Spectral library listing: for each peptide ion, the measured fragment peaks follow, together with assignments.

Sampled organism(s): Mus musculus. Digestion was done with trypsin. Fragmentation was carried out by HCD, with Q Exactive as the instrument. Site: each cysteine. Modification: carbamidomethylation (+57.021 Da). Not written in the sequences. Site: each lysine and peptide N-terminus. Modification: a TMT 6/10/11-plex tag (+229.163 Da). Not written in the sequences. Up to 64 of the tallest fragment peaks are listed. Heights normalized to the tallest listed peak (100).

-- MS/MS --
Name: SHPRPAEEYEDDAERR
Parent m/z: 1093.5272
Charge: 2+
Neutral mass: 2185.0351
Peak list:
(110.072,3) [H immonium]
(112.087,3) [R-NH3 immonium]
(115.087,3)
(116.071,6)
(157.109,3) [y1-H2O]
(158.093,11) [y1-NH3]
(158.118,6)
(172.296,2)
(175.119,100) [y1]
(179.762,2)
(230.171,10) [tag ion]
(237.135,2)
(271.188,3)
(289.207,2) [a1]
(299.192,2)
(313.210,3) [y2-H2O]
(317.203,6) [b1]
(331.220,8) [y2]
(357.188,3) [int. AER]
(375.199,13)
(386.085,2)
(426.267,6) [a2]
(434.716,2)
(436.251,2) [b2-H2O]
(454.262,14) [b2]
(471.268,3)
(472.217,3) [int. DAER]
(473.200,2)
(490.225,8)
(506.601,2)
(514.275,7) [y4-NH3]
(531.301,9) [y4]
(569.266,2)
(586.295,2)
(611.290,6)
(628.316,3) [y5-H2O]
(629.301,7) [y5-NH3]
(646.328,13) [y5]
(665.393,5)
(707.414,6) [b4]
(828.880,7)
(976.560,2) [a7]
(985.460,3)
(988.949,2)
(997.463,10) [b15-H2O(2+)]
(1004.544,6) [b7]
(1006.470,11) [b15(2+)]
(1006.968,16) [b15(2+) 13C]
(1015.472,12)
(1037.479,2)
(1045.997,9)
(1054.500,9)
(1063.509,14)
(1067.011,2)
(1076.013,8)
(1084.517,6) [prec-H2O(2+)]
(1085.018,11) [prec-NH3(2+)]
(1133.590,3) [b8]
(1540.725,13) [b11]
(1639.716,3)
(1655.743,8) [b12]
(1856.830,2)
(1931.192,2)
(2155.287,2)
Probability correct: 99%